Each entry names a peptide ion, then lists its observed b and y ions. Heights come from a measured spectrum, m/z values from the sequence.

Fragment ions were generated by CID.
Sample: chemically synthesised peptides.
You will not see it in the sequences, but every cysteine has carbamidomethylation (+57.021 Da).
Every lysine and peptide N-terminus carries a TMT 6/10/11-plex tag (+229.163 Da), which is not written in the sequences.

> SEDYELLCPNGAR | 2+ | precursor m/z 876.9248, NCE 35
303.178 Th / 2 y3
317.202 Th / 6 b1
417.220 Th / 2 y4
446.245 Th / 15 b2
514.273 Th / 20 y5
515.261 Th / 4 y9²⁺
561.272 Th / 95 b3
596.793 Th / 1 y10²⁺
654.306 Th / 2 y11²⁺
674.304 Th / 26 y6
718.827 Th / 2 y12²⁺
724.335 Th / 11 b4
787.388 Th / 18 y7
853.378 Th / 43 b5
900.472 Th / 30 y8
966.462 Th / 33 b6
1029.515 Th / 15 y9
1079.546 Th / 34 b7
1192.578 Th / 100 y10
1239.576 Th / 28 b8
1307.605 Th / 16 y11
1436.647 Th / 9 y12
1450.672 Th / 3 b10
1507.694 Th / 2 b11
1578.731 Th / 10 b12

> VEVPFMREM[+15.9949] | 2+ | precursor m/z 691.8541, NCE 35
329.239 Th / 33 b1
458.281 Th / 100 b2
544.810 Th / 67 b7²⁺
557.350 Th / 100 b3
609.331 Th / 67 b8²⁺
801.471 Th / 33 b5
826.359 Th / 83 y6
925.427 Th / 33 y7
932.511 Th / 33 b6
1054.470 Th / 33 y8

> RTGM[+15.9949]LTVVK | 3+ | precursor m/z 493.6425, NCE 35
376.276 Th / 40 y1
453.257 Th / 40 b6²⁺
475.344 Th / 100 y2
487.319 Th / 60 b2
574.413 Th / 40 y3
675.460 Th / 20 y4

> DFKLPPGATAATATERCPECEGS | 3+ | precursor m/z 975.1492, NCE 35
345.197 Th / 29 b1
425.265 Th / 21 b3²⁺
452.145 Th / 4 y4
481.807 Th / 58 b4²⁺
492.266 Th / 6 b2
530.334 Th / 23 b5²⁺
578.860 Th / 6 b6²⁺
607.371 Th / 27 b7²⁺
612.735 Th / 2 y10²⁺
642.889 Th / 50 b8²⁺
678.240 Th / 23 y6
693.413 Th / 50 b9²⁺
698.777 Th / 4 y12²⁺
728.932 Th / 71 b10²⁺
734.296 Th / 4 y13²⁺
764.450 Th / 100 b11²⁺
769.814 Th / 6 y14²⁺
814.974 Th / 65 b12²⁺
820.338 Th / 10 y15²⁺
838.271 Th / 21 y7
849.523 Th / 44 b3
850.493 Th / 40 b13²⁺
855.857 Th / 8 y16²⁺
884.367 Th / 8 y17²⁺
901.017 Th / 40 b14²⁺
932.894 Th / 17 y18²⁺
962.608 Th / 50 b4
965.538 Th / 12 b15²⁺
981.420 Th / 21 y19²⁺
994.372 Th / 33 y8
1037.962 Th / 4 y20²⁺
1043.589 Th / 67 b16²⁺
1059.660 Th / 6 b5
1123.414 Th / 44 y9
1156.713 Th / 4 b6
1172.130 Th / 4 b18²⁺
1213.734 Th / 4 b7
1216.591 Th / 8 y21²⁺
1224.462 Th / 50 y10
1236.651 Th / 60 b19²⁺
1284.772 Th / 8 b8
1290.125 Th / 33 y22²⁺
1295.499 Th / 31 y11
1316.667 Th / 17 b20²⁺
1381.188 Th / 8 b21²⁺
1385.819 Th / 23 b9
1396.547 Th / 38 y12
1456.856 Th / 4 b10
1467.584 Th / 25 y13
1527.894 Th / 4 b11
1538.621 Th / 15 y14
1639.669 Th / 10 y15
1710.706 Th / 2 y16
1767.727 Th / 4 y17
1864.780 Th / 6 y18
1961.833 Th / 15 y19

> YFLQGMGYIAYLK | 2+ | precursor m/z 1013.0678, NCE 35
376.276 Th / 30 y1
393.234 Th / 42 b1
489.360 Th / 51 y2
540.302 Th / 38 b2
652.423 Th / 69 y3
653.386 Th / 75 b3
723.460 Th / 74 y4
743.420 Th / 7 y11²⁺
781.445 Th / 80 b4
836.544 Th / 37 y5
838.466 Th / 26 b5
969.507 Th / 100 b6
999.608 Th / 14 y6
1026.528 Th / 16 b7
1056.629 Th / 78 y7
1187.670 Th / 35 y8
1189.591 Th / 50 b8
1244.691 Th / 81 y9
1302.675 Th / 61 b9
1372.750 Th / 33 y10
1373.713 Th / 85 b10
1485.834 Th / 38 y11
1536.776 Th / 9 b11
1632.902 Th / 15 y12

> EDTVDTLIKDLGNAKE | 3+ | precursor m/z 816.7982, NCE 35
345.703 Th / 2 y4²⁺
359.213 Th / 9 b1
374.214 Th / 1 y5²⁺
474.240 Th / 37 b2
488.269 Th / 2 y7²⁺
505.318 Th / 11 y2
575.287 Th / 11 b3
576.355 Th / 12 y3
666.898 Th / 26 y8²⁺
674.356 Th / 13 b4
690.398 Th / 14 y4
723.440 Th / 26 y9²⁺
737.432 Th / 32 b9²⁺
747.420 Th / 35 y5
779.982 Th / 10 y10²⁺
789.383 Th / 75 b5
794.945 Th / 100 b10²⁺
830.506 Th / 79 y11²⁺
851.487 Th / 24 b11²⁺
860.504 Th / 67 y6
879.998 Th / 15 b12²⁺
888.019 Th / 22 y12²⁺
890.430 Th / 13 b6
937.020 Th / 30 b13²⁺
972.538 Th / 15 b14²⁺
975.531 Th / 28 y7
988.077 Th / 71 y14²⁺
1003.515 Th / 11 b7
1045.591 Th / 22 y15²⁺
1116.599 Th / 14 b8
1151.167 Th / 2 b15²⁺
1332.789 Th / 8 y8
1445.873 Th / 3 y9
1473.856 Th / 4 b9
1588.883 Th / 3 b10

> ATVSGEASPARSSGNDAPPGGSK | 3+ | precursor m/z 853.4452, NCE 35
301.207 Th / 13 b1
337.705 Th / 6 y5²⁺
376.276 Th / 5 y1
386.232 Th / 25 y6²⁺
402.255 Th / 15 b2
463.308 Th / 2 y2
479.264 Th / 3 y8²⁺
501.323 Th / 16 b3
520.329 Th / 9 y3
577.351 Th / 16 y4
588.355 Th / 9 b4
608.312 Th / 2 y11²⁺
628.843 Th / 15 b11²⁺
645.377 Th / 7 b5
672.359 Th / 4 b12²⁺
674.403 Th / 55 y5
715.875 Th / 6 b13²⁺
729.879 Th / 10 y13²⁺
744.386 Th / 2 b14²⁺
765.397 Th / 8 y14²⁺
771.456 Th / 73 y6
774.419 Th / 36 b6
801.408 Th / 22 b15²⁺
813.924 Th / 24 y15²⁺
842.493 Th / 100 y7
845.457 Th / 9 b7
858.921 Th / 57 b16²⁺
892.958 Th / 40 y17²⁺
894.440 Th / 81 b17²⁺
932.489 Th / 23 b8
942.966 Th / 30 b18²⁺
957.520 Th / 8 y8
985.990 Th / 13 y19²⁺
991.492 Th / 2 b19²⁺
1020.003 Th / 4 b20²⁺
1029.541 Th / 28 b9
1048.514 Th / 4 b21²⁺
1079.040 Th / 16 y21²⁺
1092.030 Th / 4 b22²⁺
1100.578 Th / 7 b10
1128.585 Th / 5 y10
1129.564 Th / 26 y22²⁺
1215.617 Th / 3 y11
1302.649 Th / 4 y12
1343.712 Th / 1 b12
1487.765 Th / 3 b14
1716.835 Th / 7 b16
1787.872 Th / 7 b17

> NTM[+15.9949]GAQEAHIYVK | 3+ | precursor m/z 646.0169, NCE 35
344.213 Th / 1 b1
376.276 Th / 25 y1
445.261 Th / 15 b2
475.344 Th / 28 y2
480.297 Th / 13 y6²⁺
544.819 Th / 5 y7²⁺
592.296 Th / 12 b3
593.280 Th / 100 b9²⁺
608.848 Th / 1 y8²⁺
638.407 Th / 89 y3
649.318 Th / 6 b4
672.877 Th / 2 y10²⁺
720.355 Th / 8 b5
731.353 Th / 23 b11²⁺
746.395 Th / 1 y11²⁺
751.492 Th / 50 y4
780.888 Th / 15 b12²⁺
796.919 Th / 4 y12²⁺
848.413 Th / 5 b6
888.550 Th / 12 y5
959.588 Th / 2 y6
977.456 Th / 13 b7
1048.493 Th / 32 b8

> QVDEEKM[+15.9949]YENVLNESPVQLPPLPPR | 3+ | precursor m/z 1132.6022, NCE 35
369.224 Th / 18 y3
572.324 Th / 29 b3
594.337 Th / 6 b6²⁺
676.414 Th / 94 y6
701.367 Th / 6 b4
789.498 Th / 24 y7
813.908 Th / 24 b9²⁺
830.409 Th / 24 b5
870.929 Th / 24 b10²⁺
885.499 Th / 6 y16²⁺
917.557 Th / 12 y8
920.464 Th / 59 b11²⁺
950.020 Th / 12 y17²⁺
977.006 Th / 41 b12²⁺
1016.625 Th / 12 y9
1034.027 Th / 18 b13²⁺
1098.548 Th / 71 b14²⁺
1105.070 Th / 29 y19²⁺
1113.678 Th / 71 y10
1142.064 Th / 24 b15²⁺
1200.710 Th / 41 y11
1240.125 Th / 29 b17²⁺
1283.699 Th / 18 y20²⁺
1304.154 Th / 41 b18²⁺
1329.753 Th / 35 y12
1348.220 Th / 18 y21²⁺
1360.696 Th / 100 b19²⁺
1412.741 Th / 41 y22²⁺
1443.795 Th / 29 y13
1497.766 Th / 6 b8
1514.291 Th / 41 b22²⁺
1519.789 Th / 12 y24²⁺
1556.880 Th / 29 y14
1611.344 Th / 6 b24²⁺
1769.991 Th / 6 y16

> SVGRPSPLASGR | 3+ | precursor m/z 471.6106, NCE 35
175.119 Th / 7 y1
232.140 Th / 1 y2
315.200 Th / 79 b4²⁺
317.202 Th / 9 b1
319.172 Th / 5 y3
344.193 Th / 1 y7²⁺
363.727 Th / 2 b5²⁺
390.210 Th / 21 y4
392.719 Th / 5 y8²⁺
407.243 Th / 12 b6²⁺
416.271 Th / 18 b2
455.769 Th / 14 b7²⁺
473.292 Th / 3 b3
499.281 Th / 9 y10²⁺
503.294 Th / 10 y5
512.311 Th / 12 b8²⁺
547.830 Th / 33 b9²⁺
548.815 Th / 11 y11²⁺
591.346 Th / 25 b10²⁺
600.346 Th / 47 y6
619.856 Th / 26 b11²⁺
629.393 Th / 100 b4
687.378 Th / 5 y7
784.431 Th / 55 y8

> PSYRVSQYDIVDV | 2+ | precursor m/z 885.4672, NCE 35
414.255 Th / 2 b2
605.825 Th / 3 b8²⁺
663.338 Th / 84 b9²⁺
719.880 Th / 30 b10²⁺
722.359 Th / 1 y12²⁺
733.419 Th / 1 b4
769.414 Th / 33 b11²⁺
826.928 Th / 100 b12²⁺
832.488 Th / 3 b5
919.520 Th / 1 b6
1047.578 Th / 2 b7
1210.642 Th / 1 b8
1325.669 Th / 2 b9
1438.753 Th / 2 b10